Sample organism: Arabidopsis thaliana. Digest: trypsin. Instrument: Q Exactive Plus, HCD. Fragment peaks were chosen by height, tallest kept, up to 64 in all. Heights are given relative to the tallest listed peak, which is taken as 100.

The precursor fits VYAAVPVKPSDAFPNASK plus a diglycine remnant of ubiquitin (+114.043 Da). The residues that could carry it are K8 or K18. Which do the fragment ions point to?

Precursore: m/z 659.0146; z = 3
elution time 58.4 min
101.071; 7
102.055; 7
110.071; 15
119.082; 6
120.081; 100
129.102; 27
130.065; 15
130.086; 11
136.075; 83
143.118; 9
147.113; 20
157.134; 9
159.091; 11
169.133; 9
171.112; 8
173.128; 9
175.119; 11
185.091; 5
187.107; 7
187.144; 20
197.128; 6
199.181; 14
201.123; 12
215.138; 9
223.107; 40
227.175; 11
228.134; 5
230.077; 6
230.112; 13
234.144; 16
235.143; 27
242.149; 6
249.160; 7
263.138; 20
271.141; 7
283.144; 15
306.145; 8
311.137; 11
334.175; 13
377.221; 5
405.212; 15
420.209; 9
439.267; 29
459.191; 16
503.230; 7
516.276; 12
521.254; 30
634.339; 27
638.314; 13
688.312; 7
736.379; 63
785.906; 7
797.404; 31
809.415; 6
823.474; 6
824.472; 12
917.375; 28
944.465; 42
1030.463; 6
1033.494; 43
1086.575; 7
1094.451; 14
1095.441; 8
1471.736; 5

With the modification at K8, the peptide reads VYAAVPVK[GG]PSDAFPNASK. The observation of y1 at 147.113, y2 at 234.144 and y10 at 1033.494 is consistent with K8 and inconsistent with K18.

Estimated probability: 99%
Ions assigned: 147.113 y1, 234.144 y2, 516.276 y5, 1033.494 y10, 638.314 y11(2+), 1471.736 y13, 736.379 y13(2+), 785.906 y14(2+), 263.138 b2, 334.175 b3, 405.212 b4, 129.102 y1-H2O, 130.086 y1-NH3, 235.143 a2, 143.118 int. AV-CO, 169.133 int. VP-CO, 171.112 int. AV, 185.091 int. PS, 197.128 int. VP, 242.149 int. AAV, 306.145 int. YAA, 439.267 int. PVK[GG], 120.081 imm(F), 136.075 imm(Y)